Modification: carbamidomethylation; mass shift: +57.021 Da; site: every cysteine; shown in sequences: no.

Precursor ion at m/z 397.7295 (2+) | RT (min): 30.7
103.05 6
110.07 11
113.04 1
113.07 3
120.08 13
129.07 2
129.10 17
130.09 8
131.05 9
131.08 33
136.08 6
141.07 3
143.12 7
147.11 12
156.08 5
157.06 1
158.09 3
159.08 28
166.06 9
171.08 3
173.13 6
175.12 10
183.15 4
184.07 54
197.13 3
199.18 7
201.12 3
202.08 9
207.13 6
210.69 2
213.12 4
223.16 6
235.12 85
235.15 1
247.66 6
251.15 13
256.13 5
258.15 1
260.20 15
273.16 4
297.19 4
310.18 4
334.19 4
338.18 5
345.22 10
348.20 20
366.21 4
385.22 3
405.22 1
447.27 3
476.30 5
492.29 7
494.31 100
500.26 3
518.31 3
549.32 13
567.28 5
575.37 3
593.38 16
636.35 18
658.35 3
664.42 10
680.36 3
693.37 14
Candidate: (carb)-SAVPHIK
Certainty: strong
PTMs: carbamylation on the N-terminus; Molecular formula: C35H59N11O10; Bonds covered: 5 of 6; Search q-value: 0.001; Species: Clostridioides difficile
Peak annotations: {"147.11": "y1+", "260.20": "y2+", "494.31": "y4+", "247.66": "y4++", "593.38": "y5+", "297.19": "y5++", "664.42": "y6+", "131.05": "b1+", "202.08": "b2+", "129.10": "y1-H2O+", "130.09": "y1-NH3+", "476.30": "y4-H2O+", "184.07": "b2-H2O+", "103.05": "a1+", "273.16": "a3+", "334.19": "internal VPH", "348.20": "internal PHI", "405.22": "internal AVPH", "447.27": "internal VPHI", "110.07": "imm H"}

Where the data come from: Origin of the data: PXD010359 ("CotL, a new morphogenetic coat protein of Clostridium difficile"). The sample originates from Clostridioides difficile 630. Proteolysis was carried out with trypsin. Spectra were recorded on Q Exactive HF using HCD fragmentation.